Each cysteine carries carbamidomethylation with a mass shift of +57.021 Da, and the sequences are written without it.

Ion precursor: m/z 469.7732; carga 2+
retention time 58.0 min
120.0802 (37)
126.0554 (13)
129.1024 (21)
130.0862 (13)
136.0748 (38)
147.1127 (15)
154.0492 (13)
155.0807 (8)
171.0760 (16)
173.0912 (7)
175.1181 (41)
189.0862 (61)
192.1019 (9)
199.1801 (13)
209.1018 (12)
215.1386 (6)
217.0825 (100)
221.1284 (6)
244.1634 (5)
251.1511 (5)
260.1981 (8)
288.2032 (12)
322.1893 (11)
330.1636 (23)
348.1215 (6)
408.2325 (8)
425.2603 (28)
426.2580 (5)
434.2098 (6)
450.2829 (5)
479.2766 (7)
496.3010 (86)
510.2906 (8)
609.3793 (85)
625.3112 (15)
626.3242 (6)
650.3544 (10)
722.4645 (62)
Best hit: SELLAHLR
Est. probability: 99%
Mods: none
Bond coverage: 7 of 7
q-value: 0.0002
Measured neutral mass: 937.532 Da
Order not shown by the fragments: none
Assignments: 217.0825 = b2, 496.3010 = y4, 609.3793 = y5, 722.4645 = y6, 189.0862 = a2, 175.1181 = y1, 425.2603 = y3, 330.1636 = b3, 209.1018 = int. AH, 288.2032 = y2, 408.2325 = y3-NH3, 479.2766 = y4-NH3, 426.2580 = y7^2, 251.1511 = int. HL

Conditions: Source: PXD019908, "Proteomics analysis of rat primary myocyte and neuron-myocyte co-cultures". The sample was obtained from Rattus norvegicus. Cell lysates run briefly into SDS-PAGE, in-gel reduction, alkylation and trypsin digestion; nanoLC on 50 cm C18 column with 2 h gradient, Q Exactive label-free DDA. Proteins were cut into peptides with trypsin. Spectra were acquired on Q Exactive.